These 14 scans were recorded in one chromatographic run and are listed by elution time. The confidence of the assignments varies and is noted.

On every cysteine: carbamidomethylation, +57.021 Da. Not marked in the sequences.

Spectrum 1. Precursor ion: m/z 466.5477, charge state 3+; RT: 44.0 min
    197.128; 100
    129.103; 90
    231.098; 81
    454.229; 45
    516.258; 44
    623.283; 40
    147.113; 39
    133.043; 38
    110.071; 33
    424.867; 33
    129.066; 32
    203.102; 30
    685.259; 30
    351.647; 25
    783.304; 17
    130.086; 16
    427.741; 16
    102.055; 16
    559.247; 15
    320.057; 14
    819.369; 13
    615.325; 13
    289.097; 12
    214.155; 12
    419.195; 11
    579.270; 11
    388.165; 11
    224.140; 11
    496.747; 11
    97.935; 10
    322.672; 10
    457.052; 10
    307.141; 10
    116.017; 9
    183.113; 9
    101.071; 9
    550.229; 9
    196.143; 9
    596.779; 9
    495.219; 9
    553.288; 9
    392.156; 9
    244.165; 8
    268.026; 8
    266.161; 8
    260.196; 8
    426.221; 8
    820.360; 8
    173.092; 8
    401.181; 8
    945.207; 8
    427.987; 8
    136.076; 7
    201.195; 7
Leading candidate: KCGAVVCGACSTK [highly likely, 85%]
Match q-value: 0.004
Peak identities:
    197.128; 100 <unknown>
    129.103; 90 <y1-H2O+>
    231.098; 81 <unknown>
    454.229; 45 <unknown>
    516.258; 44 <b5+>
    623.283; 40 <y6+>
    147.113; 39 <y1+>
    133.043; 38 <imm. C(cam)>
    110.071; 33 <unknown>
    424.867; 33 <unknown>
    129.066; 32 <unknown>
    203.102; 30 <unknown>
    685.259; 30 <unknown>
    351.647; 25 <unknown>
    783.304; 17 <y7+>
    130.086; 16 <y1-NH3+>
    427.741; 16 <unknown>
    102.055; 16 <unknown>
    559.247; 15 <unknown>
    320.057; 14 <unknown>
    819.369; 13 <unknown>
    615.325; 13 <b6+>
    289.097; 12 <unknown>
    214.155; 12 <unknown>
    419.195; 11 <unknown>
    579.270; 11 <unknown>
    388.165; 11 <unknown>
    224.140; 11 <unknown>
    496.747; 11 <unknown>
    97.935; 10 <unknown>
    322.672; 10 <unknown>
    457.052; 10 <unknown>
    307.141; 10 <unknown>
    116.017; 9 <unknown>
    183.113; 9 <unknown>
    101.071; 9 <unknown>
    550.229; 9 <unknown>
    196.143; 9 <unknown>
    596.779; 9 <unknown>
    495.219; 9 <y4+>
    553.288; 9 <unknown>
    392.156; 9 <y7++>
    244.165; 8 <unknown>
    268.026; 8 <unknown>
    266.161; 8 <unknown>
    260.196; 8 <unknown>
    426.221; 8 <unknown>
    820.360; 8 <unknown>
    173.092; 8 <unknown>
    401.181; 8 <unknown>
    945.207; 8 <unknown>
    427.987; 8 <unknown>
    136.076; 7 <unknown>
    201.195; 7 <unknown>

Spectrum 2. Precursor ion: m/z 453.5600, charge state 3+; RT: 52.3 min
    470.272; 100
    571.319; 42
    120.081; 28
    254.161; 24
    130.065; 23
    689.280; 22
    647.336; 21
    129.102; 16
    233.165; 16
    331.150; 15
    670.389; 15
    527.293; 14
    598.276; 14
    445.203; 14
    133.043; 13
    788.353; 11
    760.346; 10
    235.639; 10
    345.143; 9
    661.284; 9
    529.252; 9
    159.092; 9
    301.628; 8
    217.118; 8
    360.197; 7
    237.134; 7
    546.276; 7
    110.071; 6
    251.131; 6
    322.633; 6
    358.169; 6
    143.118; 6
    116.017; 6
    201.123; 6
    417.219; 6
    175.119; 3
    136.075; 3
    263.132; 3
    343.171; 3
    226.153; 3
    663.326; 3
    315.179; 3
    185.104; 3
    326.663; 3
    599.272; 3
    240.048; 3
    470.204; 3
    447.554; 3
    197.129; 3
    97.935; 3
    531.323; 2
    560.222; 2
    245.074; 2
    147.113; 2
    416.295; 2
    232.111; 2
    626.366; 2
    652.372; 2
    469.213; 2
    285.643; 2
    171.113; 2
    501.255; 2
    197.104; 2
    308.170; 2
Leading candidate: no reliable match

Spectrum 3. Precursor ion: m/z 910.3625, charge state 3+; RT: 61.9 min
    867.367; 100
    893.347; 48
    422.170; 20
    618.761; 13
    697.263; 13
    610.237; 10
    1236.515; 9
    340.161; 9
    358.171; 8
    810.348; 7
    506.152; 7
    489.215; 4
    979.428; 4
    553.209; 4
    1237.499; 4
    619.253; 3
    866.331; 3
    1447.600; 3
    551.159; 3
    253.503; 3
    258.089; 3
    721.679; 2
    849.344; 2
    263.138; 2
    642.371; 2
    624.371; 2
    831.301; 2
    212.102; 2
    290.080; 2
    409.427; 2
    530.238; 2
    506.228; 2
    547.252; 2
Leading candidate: unassigned

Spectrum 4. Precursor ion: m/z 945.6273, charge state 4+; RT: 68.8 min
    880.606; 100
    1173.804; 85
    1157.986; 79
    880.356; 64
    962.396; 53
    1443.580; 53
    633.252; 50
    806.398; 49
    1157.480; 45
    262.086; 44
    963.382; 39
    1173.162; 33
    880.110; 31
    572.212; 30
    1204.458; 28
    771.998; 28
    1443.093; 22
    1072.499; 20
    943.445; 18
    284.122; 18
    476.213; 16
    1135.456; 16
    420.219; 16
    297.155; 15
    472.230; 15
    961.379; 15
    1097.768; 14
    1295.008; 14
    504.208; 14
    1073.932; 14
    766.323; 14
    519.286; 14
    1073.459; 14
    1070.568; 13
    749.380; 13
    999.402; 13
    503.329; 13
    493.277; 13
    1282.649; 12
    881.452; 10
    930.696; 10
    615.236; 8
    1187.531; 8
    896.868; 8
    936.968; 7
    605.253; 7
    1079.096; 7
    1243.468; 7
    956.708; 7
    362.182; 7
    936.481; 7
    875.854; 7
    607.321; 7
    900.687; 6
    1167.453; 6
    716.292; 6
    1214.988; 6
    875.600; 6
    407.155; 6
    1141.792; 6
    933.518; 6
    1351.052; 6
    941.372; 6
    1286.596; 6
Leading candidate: no peptide assigned

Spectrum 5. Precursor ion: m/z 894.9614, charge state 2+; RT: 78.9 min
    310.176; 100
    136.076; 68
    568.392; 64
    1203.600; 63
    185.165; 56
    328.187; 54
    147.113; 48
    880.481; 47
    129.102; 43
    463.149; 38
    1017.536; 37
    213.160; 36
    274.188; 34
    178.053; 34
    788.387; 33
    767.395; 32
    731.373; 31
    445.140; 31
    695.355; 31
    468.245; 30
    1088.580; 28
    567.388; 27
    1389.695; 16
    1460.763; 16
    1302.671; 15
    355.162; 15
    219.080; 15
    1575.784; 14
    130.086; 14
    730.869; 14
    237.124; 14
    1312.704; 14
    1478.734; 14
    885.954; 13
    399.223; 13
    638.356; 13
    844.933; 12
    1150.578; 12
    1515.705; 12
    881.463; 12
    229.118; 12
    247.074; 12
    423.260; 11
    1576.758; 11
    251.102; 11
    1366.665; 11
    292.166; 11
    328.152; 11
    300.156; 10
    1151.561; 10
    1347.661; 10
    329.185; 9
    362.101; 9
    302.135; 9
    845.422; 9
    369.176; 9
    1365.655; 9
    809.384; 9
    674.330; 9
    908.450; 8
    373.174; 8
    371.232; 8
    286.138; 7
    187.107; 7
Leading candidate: no peptide assigned

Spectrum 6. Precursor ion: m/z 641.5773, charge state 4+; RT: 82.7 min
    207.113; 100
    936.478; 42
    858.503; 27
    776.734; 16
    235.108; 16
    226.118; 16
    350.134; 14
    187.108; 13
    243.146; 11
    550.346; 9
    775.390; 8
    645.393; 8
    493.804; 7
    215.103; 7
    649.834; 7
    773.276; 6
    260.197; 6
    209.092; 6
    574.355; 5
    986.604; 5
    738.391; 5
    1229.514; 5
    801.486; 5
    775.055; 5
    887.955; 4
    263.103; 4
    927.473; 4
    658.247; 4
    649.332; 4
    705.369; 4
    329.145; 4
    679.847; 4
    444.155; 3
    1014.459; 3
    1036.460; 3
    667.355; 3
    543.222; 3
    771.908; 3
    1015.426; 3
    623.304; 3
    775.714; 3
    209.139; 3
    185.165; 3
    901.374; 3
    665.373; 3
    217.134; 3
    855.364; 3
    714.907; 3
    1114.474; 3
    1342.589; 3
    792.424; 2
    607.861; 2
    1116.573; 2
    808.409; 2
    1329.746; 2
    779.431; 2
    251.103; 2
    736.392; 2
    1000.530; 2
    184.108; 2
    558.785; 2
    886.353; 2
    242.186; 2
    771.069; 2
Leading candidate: SFDVNKPGCEVDDLKGGVAGGSILK at M+1 [highly likely, 90%]
Peak identities:
    207.113; 100 <a2+>
    936.478; 42 <y19++>
    858.503; 27 <y10+>
    776.734; 16 <y23+++>
    235.108; 16 <b2+>
    226.118; 16 <unknown>
    350.134; 14 <b3+>
    187.108; 13 <int(DV-CO)>
    243.146; 11 <int(NK)>
    550.346; 9 <y12++>
    775.390; 8 <unknown>
    645.393; 8 <y7+>
    493.804; 7 <y11++>
    215.103; 7 <int(DV)>
    649.834; 7 <unknown>
    773.276; 6 <unknown>
    260.197; 6 <y2+>
    209.092; 6 <unknown>
    574.355; 5 <y6+>
    986.604; 5 <y11+>
    738.391; 5 <y22+++>
    1229.514; 5 <unknown>
    801.486; 5 <y9+>
    775.055; 5 <unknown>
    887.955; 4 <y18++>
    263.103; 4 <int(FD)>
    927.473; 4 <y19-H2O++>
    658.247; 4 <int(PGCEVD)>
    649.332; 4 <unknown>
    705.369; 4 <y21+++>
    329.145; 4 <int(DVN)>
    679.847; 4 <unknown>
    444.155; 3 <int(PGCE)>
    1014.459; 3 <unknown>
    1036.460; 3 <unknown>
    667.355; 3 <y20+++>
    543.222; 3 <int(PGCEV)>
    771.908; 3 <unknown>
    1015.426; 3 <unknown>
    623.304; 3 <unknown>
    775.714; 3 <unknown>
    209.139; 3 <unknown>
    185.165; 3 <unknown>
    901.374; 3 <unknown>
    665.373; 3 <y14++>
    217.134; 3 <unknown>
    855.364; 3 <unknown>
    714.907; 3 <y15++>
    1114.474; 3 <unknown>
    1342.589; 3 <unknown>
    792.424; 2 <unknown>
    607.861; 2 <y13++>
    1116.573; 2 <unknown>
    808.409; 2 <unknown>
    1329.746; 2 <y14+>
    779.431; 2 <y16++>
    251.103; 2 <unknown>
    736.392; 2 <unknown>
    1000.530; 2 <y20++>
    184.108; 2 <unknown>
    558.785; 2 <unknown>
    886.353; 2 <unknown>
    242.186; 2 <y2-H2O+>
    771.069; 2 <unknown>

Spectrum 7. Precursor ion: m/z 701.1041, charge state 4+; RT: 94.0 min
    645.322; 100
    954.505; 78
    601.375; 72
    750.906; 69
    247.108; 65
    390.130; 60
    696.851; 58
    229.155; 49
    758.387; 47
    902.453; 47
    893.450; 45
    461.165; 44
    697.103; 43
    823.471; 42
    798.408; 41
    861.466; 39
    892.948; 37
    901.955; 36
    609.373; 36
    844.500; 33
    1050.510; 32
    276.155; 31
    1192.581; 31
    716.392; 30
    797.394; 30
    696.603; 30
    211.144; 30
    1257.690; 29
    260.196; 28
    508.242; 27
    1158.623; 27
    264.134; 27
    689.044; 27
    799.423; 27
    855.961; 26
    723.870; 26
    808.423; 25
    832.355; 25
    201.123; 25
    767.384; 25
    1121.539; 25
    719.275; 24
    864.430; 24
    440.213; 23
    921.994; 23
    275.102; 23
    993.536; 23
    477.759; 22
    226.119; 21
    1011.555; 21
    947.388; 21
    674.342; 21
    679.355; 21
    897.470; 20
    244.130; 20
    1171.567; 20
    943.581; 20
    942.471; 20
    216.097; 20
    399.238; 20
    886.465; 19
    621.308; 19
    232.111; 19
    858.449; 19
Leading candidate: unassigned

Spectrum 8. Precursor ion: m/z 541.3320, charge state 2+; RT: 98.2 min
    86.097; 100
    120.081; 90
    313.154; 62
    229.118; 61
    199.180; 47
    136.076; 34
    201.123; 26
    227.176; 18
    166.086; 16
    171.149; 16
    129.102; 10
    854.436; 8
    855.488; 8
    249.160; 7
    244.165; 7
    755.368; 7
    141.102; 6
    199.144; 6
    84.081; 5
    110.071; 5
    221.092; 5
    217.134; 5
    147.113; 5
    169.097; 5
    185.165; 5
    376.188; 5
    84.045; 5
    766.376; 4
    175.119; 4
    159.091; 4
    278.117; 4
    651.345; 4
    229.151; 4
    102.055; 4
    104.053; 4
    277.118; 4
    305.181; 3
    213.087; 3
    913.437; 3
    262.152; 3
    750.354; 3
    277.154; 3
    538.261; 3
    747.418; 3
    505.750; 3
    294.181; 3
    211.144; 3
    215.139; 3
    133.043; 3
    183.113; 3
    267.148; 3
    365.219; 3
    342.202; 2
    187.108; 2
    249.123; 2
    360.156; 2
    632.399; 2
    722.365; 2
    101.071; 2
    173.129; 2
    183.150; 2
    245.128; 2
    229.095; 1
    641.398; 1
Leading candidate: unassigned

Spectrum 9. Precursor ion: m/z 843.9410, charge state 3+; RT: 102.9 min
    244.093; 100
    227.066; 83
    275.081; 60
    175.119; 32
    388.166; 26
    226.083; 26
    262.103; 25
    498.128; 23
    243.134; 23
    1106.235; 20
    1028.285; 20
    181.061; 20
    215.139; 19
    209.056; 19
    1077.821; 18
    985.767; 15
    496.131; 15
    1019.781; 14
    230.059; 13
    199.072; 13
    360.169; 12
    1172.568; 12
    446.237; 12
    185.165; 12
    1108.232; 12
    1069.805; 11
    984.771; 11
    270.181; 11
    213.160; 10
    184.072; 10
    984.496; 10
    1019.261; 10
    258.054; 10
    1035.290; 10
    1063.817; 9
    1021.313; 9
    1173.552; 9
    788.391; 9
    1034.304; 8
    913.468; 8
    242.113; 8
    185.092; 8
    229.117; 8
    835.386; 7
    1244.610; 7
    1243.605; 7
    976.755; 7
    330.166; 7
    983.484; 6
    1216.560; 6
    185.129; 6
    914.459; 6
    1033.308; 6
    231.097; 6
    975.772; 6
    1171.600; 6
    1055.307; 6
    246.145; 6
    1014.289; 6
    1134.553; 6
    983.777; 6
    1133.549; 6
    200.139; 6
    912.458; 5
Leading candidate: unknown

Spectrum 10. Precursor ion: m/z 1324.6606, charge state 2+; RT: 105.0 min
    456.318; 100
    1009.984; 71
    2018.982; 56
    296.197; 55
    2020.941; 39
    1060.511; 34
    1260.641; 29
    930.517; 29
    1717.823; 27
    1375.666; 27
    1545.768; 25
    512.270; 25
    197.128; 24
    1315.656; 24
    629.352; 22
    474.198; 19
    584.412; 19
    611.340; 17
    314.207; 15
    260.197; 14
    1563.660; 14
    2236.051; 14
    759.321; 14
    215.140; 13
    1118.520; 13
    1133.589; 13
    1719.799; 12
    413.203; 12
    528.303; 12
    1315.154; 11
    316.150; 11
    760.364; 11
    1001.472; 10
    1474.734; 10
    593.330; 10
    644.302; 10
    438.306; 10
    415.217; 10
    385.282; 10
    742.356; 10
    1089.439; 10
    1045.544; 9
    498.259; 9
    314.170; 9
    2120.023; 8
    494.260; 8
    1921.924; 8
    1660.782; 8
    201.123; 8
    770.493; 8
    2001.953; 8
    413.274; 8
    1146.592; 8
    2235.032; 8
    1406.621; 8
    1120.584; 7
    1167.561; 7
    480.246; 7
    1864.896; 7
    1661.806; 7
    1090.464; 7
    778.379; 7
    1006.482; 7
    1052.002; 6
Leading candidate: none found

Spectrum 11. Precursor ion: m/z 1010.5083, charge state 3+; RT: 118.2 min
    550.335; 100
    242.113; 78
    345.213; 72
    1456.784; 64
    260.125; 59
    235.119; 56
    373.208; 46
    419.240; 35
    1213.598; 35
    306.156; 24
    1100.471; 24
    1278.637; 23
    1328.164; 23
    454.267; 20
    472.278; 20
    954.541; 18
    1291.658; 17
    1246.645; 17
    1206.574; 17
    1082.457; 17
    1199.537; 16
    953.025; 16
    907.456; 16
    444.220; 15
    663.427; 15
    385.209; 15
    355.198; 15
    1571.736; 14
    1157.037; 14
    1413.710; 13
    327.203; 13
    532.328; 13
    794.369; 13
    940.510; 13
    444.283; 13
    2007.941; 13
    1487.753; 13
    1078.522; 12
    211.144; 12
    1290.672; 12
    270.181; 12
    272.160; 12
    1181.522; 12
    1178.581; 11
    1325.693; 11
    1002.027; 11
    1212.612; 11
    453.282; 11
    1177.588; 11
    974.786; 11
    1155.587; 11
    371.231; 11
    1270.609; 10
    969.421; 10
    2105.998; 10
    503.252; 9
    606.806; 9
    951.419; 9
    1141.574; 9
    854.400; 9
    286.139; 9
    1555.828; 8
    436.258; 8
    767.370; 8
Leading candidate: no confident match

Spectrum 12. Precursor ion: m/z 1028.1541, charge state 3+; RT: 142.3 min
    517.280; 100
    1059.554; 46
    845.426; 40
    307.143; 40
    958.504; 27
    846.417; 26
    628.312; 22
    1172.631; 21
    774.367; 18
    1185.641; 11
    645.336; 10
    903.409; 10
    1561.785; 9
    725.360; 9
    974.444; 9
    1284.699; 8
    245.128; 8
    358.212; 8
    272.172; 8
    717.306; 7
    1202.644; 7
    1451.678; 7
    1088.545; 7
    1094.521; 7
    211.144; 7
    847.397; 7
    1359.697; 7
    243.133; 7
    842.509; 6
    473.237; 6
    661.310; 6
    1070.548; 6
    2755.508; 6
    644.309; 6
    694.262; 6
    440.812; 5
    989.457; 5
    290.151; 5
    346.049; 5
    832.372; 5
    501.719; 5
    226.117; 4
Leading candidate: no confident match

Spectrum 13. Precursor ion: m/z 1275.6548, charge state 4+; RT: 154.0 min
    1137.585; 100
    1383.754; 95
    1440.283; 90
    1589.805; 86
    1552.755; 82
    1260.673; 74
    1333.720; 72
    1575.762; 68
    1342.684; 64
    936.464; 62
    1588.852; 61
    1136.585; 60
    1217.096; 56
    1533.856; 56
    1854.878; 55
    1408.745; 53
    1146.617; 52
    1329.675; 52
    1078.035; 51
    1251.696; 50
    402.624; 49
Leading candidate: unidentified

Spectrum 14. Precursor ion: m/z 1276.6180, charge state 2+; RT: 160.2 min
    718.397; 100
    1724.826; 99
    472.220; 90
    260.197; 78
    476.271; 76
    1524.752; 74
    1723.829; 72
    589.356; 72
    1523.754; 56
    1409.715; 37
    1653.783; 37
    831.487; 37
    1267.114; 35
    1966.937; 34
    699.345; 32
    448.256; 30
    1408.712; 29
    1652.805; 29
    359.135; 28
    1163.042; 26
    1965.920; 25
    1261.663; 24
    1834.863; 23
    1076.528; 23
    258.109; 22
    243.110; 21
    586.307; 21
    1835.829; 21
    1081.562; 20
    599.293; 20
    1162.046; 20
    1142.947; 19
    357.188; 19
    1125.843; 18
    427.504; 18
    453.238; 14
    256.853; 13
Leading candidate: unidentified

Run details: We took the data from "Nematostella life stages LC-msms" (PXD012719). Species sampled: Nematostella vectensis. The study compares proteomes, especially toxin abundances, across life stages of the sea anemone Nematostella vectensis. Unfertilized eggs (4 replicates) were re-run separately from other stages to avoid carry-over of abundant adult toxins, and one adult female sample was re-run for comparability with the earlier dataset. Enzyme used for proteolysis: trypsin. The instrument was Q Exactive, and the fragmentation method was HCD.